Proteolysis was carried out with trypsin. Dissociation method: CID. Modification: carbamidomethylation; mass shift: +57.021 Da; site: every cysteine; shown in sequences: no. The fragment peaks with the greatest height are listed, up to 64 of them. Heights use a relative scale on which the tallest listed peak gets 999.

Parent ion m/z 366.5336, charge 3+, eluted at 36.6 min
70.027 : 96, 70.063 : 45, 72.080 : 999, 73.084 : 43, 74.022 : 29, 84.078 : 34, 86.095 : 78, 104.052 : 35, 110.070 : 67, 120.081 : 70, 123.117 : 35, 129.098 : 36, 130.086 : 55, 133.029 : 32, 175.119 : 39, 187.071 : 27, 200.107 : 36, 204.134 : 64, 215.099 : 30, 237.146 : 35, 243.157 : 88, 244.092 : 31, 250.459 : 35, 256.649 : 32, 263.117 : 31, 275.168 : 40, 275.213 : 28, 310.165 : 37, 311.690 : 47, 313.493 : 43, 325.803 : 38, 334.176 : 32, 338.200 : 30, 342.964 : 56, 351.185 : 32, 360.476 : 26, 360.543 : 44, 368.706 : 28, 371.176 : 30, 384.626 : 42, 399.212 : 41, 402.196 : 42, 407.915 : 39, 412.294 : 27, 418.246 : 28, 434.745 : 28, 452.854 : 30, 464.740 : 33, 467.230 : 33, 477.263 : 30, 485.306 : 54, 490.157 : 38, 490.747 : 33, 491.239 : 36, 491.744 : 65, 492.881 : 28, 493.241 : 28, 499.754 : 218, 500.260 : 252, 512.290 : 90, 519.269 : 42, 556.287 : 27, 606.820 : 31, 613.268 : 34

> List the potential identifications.
VN(+0.98)FNHPLAGK
Probability correct: 85%

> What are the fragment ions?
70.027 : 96 ?, 70.063 : 45 Imm-P, 72.080 : 999 Imm-V, 73.084 : 43 Imm-V 13C, 74.022 : 29 ?, 84.078 : 34 ?, 86.095 : 78 Imm-L/I, 104.052 : 35 ?, 110.070 : 67 Imm-H, 120.081 : 70 Imm-F, 123.117 : 35 ?, 129.098 : 36 ?, 130.086 : 55 y1-NH3, 133.029 : 32 ?, 175.119 : 39 ?, 187.071 : 27 ?, 200.107 : 36 ?, 204.134 : 64 y2, 215.099 : 30 b2, 237.146 : 35 ?, 243.157 : 88 y5(2+), 244.092 : 31 ?, 250.459 : 35 ?, 256.649 : 32 ?, 263.117 : 31 ?, 275.168 : 40 y3, 275.213 : 28 ?, 310.165 : 37 ?, 311.690 : 47 y6(2+), 313.493 : 43 ?, 325.803 : 38 ?, 334.176 : 32 a3, 338.200 : 30 ?, 342.964 : 56 ?, 351.185 : 32 ?, 360.476 : 26 ?, 360.543 : 44 ?, 368.706 : 28 y7(2+), 371.176 : 30 ?, 384.626 : 42 ?, 399.212 : 41 ?, 402.196 : 42 ?, 407.915 : 39 ?, 412.294 : 27 ?, 418.246 : 28 ?, 434.745 : 28 ?, 452.854 : 30 ?, 464.740 : 33 ?, 467.230 : 33 b9-H2O(2+), 477.263 : 30 ?, 485.306 : 54 y5, 490.157 : 38 ?, 490.747 : 33 ?, 491.239 : 36 y9-NH3(2+), 491.744 : 65 ?, 492.881 : 28 ?, 493.241 : 28 ?, 499.754 : 218 y9(2+), 500.260 : 252 y9(2+) 13C, 512.290 : 90 ?, 519.269 : 42 ?, 556.287 : 27 ?, 606.820 : 31 ?, 613.268 : 34 b5

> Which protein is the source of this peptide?
peptidylprolyl isomerase (C439_01857, M0J9I1), residues 170 to 179 (shared; other genes: 1).

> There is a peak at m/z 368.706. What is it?
m/z: 368.706 | Ion: y7(2+) | Description: the last 7 residues (NHPLAGK), charge 2+